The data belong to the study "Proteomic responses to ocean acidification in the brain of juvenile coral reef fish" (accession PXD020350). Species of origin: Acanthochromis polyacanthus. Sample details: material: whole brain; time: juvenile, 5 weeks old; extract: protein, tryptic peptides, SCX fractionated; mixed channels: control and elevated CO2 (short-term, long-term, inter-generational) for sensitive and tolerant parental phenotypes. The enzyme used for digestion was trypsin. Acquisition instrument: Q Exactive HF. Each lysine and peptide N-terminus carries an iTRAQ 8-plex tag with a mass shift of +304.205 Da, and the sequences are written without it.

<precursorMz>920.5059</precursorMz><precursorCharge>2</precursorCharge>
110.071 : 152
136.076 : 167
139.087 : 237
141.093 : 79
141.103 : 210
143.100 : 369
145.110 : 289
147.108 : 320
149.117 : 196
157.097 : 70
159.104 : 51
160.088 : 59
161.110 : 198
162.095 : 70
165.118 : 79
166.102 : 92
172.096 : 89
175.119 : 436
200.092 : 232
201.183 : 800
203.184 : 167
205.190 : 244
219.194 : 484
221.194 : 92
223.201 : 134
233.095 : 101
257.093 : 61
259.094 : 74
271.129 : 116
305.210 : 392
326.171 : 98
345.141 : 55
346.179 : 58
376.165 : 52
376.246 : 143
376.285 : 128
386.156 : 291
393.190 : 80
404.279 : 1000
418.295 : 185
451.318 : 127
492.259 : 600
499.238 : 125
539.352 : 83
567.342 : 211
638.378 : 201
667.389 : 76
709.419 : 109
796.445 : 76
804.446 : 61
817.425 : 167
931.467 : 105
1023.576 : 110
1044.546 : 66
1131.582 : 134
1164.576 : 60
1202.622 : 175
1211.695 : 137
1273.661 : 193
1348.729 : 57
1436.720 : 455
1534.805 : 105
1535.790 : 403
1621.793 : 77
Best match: VYAASLNPLDVSMR (90%)
Modified residues: only the fixed ones
Error: +5.7 ppm
Matched intensity: 42%
Bond coverage: 10 of 13
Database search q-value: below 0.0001
Protein: NAD(P)H oxidoreductase RTN4IP1, mitochondrial (A0A3Q1F582)
Taxon: Acanthochromis polyacanthus
Observed mass: 1838.997 Da
Fragment annotation: b1 404.279, y4 492.259, y13 1436.720, y1 175.119, intact tag 305.210, b2 567.342, b3 638.378, y12 1273.661, y11 1202.622, y7 817.425, Y immonium 136.076, y10 1131.582, a1 376.285, b7 1023.576, b4 709.419, y8 931.467, internal PLD 326.171, a2 539.352, y3 393.190, b5 796.445, y9 1044.546, b10 1348.729, y3-NH3 376.165